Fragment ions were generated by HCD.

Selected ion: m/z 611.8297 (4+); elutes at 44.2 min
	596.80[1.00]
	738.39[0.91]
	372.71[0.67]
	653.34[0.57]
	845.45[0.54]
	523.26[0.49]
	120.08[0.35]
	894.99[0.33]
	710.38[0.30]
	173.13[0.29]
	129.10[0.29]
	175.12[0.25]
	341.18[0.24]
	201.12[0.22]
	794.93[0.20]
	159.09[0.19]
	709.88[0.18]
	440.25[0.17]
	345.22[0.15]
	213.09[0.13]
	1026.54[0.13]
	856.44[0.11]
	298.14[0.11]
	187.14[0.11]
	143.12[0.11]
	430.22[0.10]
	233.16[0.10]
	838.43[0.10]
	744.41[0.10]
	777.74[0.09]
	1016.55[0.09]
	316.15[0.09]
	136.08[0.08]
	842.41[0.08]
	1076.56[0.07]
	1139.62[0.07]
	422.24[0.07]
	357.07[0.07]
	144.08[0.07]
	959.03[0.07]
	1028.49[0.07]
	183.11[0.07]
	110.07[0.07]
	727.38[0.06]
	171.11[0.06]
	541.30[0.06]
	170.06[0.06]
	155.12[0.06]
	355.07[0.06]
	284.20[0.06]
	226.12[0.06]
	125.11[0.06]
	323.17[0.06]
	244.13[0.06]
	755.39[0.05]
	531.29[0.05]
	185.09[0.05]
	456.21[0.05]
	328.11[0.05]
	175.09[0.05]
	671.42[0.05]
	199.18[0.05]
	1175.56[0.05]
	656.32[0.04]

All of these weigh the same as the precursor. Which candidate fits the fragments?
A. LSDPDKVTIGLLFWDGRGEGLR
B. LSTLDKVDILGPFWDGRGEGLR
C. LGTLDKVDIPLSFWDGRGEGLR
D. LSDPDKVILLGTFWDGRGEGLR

LSDPDKVTIGLLFWDGRGEGLR, listed as A.

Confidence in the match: very high
Fragment assignments: 120.08 [imm. F]; 143.12 [internal-IG-CO]; 159.09 [imm. W]; 171.11 [internal-IG]; 173.13 [a2]; 175.12 [y1]; 183.11 [b2-H2O]; 185.09 [internal-DP-CO]; 201.12 [b2]; 213.09 [internal-DP]; 244.13 [internal-DK]; 284.20 [internal-IGL]; 298.14 [b3-H2O]; 316.15 [b3]; 328.11 [internal-DPD]; 341.18 [internal-PDK]; 345.22 [y3]; 372.71 [y7 2+]; 430.22 [y8 2+]; 440.25 [internal-PDKV]; 456.21 [internal-DPDK]; 523.26 [y9 2+]; 531.29 [y5]; 541.30 [internal-PDKVT]; 596.80 [y10 2+]; 653.34 [y11 2+]; 656.32 [b6]; 709.88 [y12 2+]; 710.38 [y19 3+]; 727.38 [y7-NH3]; 738.39 [y13 2+]; 744.41 [y7]; 755.39 [b7]; 777.74 [y21 3+]; 794.93 [y14 2+]; 838.43 [b8-H2O]; 842.41 [y8-NH3]; 845.45 [y15 2+]; 856.44 [b8]; 894.99 [y16 2+]; 959.03 [y17 2+]; 1016.55 [y18 2+]; 1026.54 [b10]; 1028.49 [y9-NH3]; 1139.62 [b11]; 1175.56 [y10-NH3]